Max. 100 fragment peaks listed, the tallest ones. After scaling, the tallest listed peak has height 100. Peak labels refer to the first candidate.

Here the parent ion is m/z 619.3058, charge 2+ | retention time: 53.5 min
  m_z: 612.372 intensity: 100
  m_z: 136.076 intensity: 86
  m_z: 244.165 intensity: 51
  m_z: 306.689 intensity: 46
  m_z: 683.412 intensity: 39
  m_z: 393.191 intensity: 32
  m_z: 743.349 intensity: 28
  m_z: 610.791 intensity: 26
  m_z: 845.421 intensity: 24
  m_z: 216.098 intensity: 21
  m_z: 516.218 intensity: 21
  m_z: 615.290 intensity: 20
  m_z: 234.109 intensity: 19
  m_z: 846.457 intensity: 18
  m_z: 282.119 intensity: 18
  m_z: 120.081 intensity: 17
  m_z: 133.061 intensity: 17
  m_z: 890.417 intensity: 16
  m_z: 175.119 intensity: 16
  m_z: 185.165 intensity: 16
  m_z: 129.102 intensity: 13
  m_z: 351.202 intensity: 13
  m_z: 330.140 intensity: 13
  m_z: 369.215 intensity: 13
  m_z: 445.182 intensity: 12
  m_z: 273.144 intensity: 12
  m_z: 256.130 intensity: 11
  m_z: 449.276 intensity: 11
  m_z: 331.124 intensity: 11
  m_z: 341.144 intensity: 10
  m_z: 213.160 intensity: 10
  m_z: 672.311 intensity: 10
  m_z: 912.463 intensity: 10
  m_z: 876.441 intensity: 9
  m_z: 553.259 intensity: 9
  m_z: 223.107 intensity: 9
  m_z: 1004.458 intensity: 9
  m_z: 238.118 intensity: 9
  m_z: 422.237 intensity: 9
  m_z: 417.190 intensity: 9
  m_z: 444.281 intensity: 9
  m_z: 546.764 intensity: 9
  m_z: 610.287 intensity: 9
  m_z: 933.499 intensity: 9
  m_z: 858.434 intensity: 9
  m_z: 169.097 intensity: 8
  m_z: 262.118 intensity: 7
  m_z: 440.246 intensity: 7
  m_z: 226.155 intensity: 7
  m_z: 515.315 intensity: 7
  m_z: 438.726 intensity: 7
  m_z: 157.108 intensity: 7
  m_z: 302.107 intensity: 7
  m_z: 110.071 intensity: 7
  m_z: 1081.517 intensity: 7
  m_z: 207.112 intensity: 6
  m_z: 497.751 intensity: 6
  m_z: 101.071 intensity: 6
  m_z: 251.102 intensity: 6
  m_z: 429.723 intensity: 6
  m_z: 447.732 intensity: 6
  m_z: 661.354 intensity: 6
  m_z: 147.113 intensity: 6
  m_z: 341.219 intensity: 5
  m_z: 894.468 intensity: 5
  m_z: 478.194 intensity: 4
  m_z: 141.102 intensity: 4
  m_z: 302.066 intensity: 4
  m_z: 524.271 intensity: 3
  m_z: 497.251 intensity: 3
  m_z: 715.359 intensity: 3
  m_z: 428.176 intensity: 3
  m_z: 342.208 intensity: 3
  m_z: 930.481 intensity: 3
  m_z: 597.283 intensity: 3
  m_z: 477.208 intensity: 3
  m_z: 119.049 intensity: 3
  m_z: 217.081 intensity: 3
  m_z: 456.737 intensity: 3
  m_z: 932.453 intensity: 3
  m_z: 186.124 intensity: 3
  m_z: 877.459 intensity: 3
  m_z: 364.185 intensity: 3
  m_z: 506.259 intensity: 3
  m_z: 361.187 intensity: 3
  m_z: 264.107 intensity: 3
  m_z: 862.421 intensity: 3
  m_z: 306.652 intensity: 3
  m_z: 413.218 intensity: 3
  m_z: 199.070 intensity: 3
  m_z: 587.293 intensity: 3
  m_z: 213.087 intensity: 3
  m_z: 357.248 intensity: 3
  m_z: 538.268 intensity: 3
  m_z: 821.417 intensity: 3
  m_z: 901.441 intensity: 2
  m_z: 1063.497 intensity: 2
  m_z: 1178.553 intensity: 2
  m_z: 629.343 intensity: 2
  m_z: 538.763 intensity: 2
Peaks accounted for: y1 +R 175.119; y3 +SM 393.191; y7 821.417; y9 +ME 1081.517; b3 +RME 417.190; b5 +LV 629.343; b7 +TD 845.421; b8 +S 932.453; b9 +M 1063.497; y1-H2O 157.108; precursor-NH3++ 610.791
Peptide call: RMELVTDSMR
Est. probability: 90%
PTMs: none | Formula: C49H88N16O17S2 | Precursor error: +1.3 ppm | Bond coverage: 6 of 9 | Protein match: N-acetylglucosamine-6-phosphate deacetylase (BSQ49_02670, A0A3Q8CJT8) | Precursor neutral mass: 1236.597 Da | Residues whose order the peaks leave open: M2-E3, L4-V5, T6-D7

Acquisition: Experimental condition: organism: Liquorilactobacillus hordei; strain: TMW 1.1822; material: whole culture cells; treatment: none (single culture); time: 10 hour; medium: water kefir medium. Proteins were digested with trypsin. Instrument: Q Exactive HF (fragmentation by HCD).